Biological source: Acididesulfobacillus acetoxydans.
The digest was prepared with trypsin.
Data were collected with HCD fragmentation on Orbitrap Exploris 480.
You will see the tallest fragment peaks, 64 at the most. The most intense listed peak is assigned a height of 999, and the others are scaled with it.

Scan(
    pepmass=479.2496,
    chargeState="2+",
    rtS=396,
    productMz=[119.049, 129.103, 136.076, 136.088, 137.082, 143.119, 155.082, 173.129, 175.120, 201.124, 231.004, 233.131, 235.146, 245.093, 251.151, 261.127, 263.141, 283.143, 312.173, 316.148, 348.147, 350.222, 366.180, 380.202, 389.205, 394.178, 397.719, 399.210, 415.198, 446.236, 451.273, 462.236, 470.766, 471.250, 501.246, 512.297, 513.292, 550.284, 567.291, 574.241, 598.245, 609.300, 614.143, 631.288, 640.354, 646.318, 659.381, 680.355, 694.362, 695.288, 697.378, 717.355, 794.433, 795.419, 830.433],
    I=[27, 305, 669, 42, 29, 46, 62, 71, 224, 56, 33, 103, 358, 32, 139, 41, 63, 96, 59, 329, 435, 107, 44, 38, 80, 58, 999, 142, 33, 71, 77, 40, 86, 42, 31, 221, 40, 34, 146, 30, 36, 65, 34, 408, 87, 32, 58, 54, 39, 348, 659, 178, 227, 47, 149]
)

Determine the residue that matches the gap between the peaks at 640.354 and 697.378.
gap=57.024; residue=glycine (G); residue mass=57.021

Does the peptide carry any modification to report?
No reportable modification.

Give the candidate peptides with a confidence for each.
#1 YPGQISHR, probability 99%

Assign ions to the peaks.
y7^2 (397.719) | immonium Y (136.076) | y6 (697.378) | y7 (794.433) | y1 (175.120) | y4 (512.297) | y3 (399.210) | a2 (233.131) | int. PGQ (283.143) | y5 (640.354) | y7-17^2 (389.205) | int. IS-28 (173.129) | int. PG (155.082) | y5-17^2 (312.173) | int. IS (201.124) | y6-17 (680.355) | b2 (261.127) | b6 (646.318) | immonium Y M+1 (137.082)